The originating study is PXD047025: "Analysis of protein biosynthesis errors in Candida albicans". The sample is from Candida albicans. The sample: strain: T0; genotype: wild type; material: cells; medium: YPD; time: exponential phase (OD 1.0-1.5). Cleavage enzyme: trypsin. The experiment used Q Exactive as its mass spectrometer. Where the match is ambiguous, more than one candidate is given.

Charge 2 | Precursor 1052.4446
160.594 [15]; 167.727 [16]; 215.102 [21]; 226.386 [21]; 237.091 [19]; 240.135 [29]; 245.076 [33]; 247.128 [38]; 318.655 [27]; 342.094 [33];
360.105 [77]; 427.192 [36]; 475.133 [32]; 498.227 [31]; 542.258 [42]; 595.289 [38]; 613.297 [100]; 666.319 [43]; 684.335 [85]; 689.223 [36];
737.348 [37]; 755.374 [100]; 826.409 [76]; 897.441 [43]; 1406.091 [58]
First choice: APAASGSAAAAAEEEDDEDVDL - 90%
Modified residues: none | Theoretical neutral mass: 2102.8764 Da | Mass error: -0.8 ppm | Intensity explained: 73% | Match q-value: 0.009 | From protein: Translation elongation factor 1 subunit beta (EFB1, A0A1D8PM35) | Residues: 70-91 | Protein's organism: Candida albicans | Neutral mass: 2102.875 Da | Cleavage: one end was not made by the enzyme
Peak assignments: 613.30 -> b8, 755.37 -> b10, 684.34 -> b9, 360.11 -> internal EDD, 826.41 -> b11, 897.44 -> b12, 666.32 -> b9-H2O, 542.26 -> b7, 595.29 -> b8-H2O, 247.13 -> y2, 245.08 -> internal ED, 342.09 -> internal EDD-H2O, 475.13 -> internal DDED, 240.14 -> b3, 215.10 -> internal DV